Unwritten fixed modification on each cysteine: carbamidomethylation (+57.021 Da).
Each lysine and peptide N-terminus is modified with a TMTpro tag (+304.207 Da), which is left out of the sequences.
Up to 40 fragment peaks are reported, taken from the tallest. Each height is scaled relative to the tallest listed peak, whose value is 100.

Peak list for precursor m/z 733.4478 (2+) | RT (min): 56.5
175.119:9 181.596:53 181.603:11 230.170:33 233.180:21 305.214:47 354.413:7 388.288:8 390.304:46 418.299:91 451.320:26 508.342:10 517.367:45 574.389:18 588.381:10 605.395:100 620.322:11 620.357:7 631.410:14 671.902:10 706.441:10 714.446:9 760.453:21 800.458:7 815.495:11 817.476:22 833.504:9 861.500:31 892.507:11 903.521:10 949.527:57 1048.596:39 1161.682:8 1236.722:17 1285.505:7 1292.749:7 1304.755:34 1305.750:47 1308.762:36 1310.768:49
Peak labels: intact tag 305.214; a1 390.304; b1 418.299; y1 451.320; y2 508.342; b2 517.367; b3 574.389; y3 605.395; b4 631.410; y4 706.441; b5 760.453; y5-H2O 817.476; a6 833.504; b6 861.500; y6 892.507; y7 949.527; y8 1048.596
Sequences that fit: {"LVGGT(+27.99)TPGK": "highly likely, 85%", "something unlisted": "less likely, 15%"}
Formula: C53[13C]14H114N12[15N]4O19
Mass error: +0.9 ppm
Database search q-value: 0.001
Source protein: Succinate--CoA ligase [ADP/GDP-forming] subunit alpha, mitochondrial (Suclg1, Q9WUM5)
Organism: Mus musculus
Residues the ladder does not order: none

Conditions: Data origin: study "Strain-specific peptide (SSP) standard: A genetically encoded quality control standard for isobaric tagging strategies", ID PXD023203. The sample is from Mus musculus. Experimental condition: material: liver; mixed channels: liver from 8 mouse strains (129S1/SvImJ, A/J, C57BL/6J, CAST/EiJ, NOD/ShiLtJ, NZO/HlLtJ, PWK/PhJ, WSB/EiJ). The protease used was trypsin. Fragment spectra were generated by HCD and measured on Orbitrap Eclipse.